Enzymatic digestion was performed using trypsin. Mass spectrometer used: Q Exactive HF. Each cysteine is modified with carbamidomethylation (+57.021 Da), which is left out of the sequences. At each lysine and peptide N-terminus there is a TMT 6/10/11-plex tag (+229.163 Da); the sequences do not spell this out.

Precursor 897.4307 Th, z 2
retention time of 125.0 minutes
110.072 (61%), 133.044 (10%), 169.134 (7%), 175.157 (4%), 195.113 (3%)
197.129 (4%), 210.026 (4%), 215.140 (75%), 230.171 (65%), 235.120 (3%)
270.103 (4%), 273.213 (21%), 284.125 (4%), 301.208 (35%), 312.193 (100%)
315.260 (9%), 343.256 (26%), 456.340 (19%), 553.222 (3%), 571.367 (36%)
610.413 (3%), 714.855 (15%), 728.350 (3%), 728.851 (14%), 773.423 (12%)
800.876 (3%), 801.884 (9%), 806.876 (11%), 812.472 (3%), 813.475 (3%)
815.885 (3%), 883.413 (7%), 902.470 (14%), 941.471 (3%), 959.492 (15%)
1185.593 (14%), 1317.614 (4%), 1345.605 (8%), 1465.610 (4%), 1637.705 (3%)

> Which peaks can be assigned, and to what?
215.140 → y2
312.193 → y3
343.256 → b1
456.340 → b2
571.367 → b3
773.423 → b5
902.470 → b6
959.492 → b7
1185.593 → b9
197.129 → y2-H2O
315.260 → a1
195.113 → int. PP
235.120 → int. HP
284.125 → int. EGP
110.072 → immonium H
133.044 → immonium C(cam)
230.171 → whole tag

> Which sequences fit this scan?
IIDSDEGPECHPPV
Confidence in the match: confident

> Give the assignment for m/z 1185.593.
It is b9 at m/z 1185.593: the first 9 residues (IIDSDEGPE), charge 1+.

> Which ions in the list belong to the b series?
b1, b2, b3, b5, b6, b7 and b9.